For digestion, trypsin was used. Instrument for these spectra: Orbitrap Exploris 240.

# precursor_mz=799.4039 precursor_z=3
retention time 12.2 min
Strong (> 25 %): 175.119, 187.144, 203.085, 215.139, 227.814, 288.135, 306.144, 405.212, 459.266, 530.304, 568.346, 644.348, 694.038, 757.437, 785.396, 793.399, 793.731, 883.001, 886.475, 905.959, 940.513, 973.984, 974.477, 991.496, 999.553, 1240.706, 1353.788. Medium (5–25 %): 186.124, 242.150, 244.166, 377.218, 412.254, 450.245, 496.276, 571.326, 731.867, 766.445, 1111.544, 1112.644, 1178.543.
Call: NSDRLITYVRDELNQEFQR
Est. probability: 90%
PTMs: none; Chemical formula: C102H162N32O35; Calculated mass: 2395.1880 Da; Error: +0.8 ppm; Bonds covered: 6 of 18; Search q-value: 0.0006; Stretches of unproven order: N1-D3, R4-L5, I6-R10, D11-E12, L13-E16, F17-Q18
Interpreted peaks: y1 175.12 | y3 450.25 | y9 1178.54 | y14^2 905.96 | y16^3 694.04 | b12^2 731.87 | b16^2 973.98 | b18^2 1111.54 | prec-H2O^3 793.40 | prec-NH3^3 793.73 | b16^2 iso1 974.48
Further peaks fit a co-eluting peptide: GTFVIDPEGKIQIIEINAGGIGR (3+), giving b3 306.14 | b4 405.21 | y5 459.27 | y6 530.30 | y7 644.35 | y9 886.48 | y10 999.55 | y11 1112.64 | y12 1240.71 | y13 1353.79